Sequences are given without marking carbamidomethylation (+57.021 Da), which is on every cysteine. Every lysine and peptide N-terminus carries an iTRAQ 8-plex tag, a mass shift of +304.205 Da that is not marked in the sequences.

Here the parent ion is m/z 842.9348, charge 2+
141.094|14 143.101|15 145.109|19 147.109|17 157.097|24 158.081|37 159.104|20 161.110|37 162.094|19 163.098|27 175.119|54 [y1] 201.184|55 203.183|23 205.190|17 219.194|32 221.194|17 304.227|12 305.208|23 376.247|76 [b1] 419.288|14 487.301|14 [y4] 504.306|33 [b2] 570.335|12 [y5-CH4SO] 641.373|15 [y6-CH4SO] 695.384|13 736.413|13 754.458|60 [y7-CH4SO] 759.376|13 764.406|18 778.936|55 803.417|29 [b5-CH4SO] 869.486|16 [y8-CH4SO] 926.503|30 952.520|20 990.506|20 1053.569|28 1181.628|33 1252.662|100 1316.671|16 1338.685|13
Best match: AQTM[Oxidation]DLAM[Oxidation]QAIR - 0.90
PTMs: oxidation on M4 and oxidation on M8
Chemical formula: C62[13C]7H121N20[15N]O23S2
Calculated monoisotopic mass: 1683.8591 Da
Mass error: -2.4 ppm
Bond coverage: 4 of 11
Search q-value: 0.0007
Protein's organism: Phaeodactylum tricornutum
Observed mass: 1683.855 Da
Order not fixed by the main ion series: T3-M8, Q9-I11

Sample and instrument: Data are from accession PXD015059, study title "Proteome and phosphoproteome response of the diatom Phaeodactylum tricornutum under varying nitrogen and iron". The material is from Phaeodactylum tricornutum. The sample: material: cells. Digestion enzyme: trypsin. The spectra were recorded on LTQ Orbitrap Velos.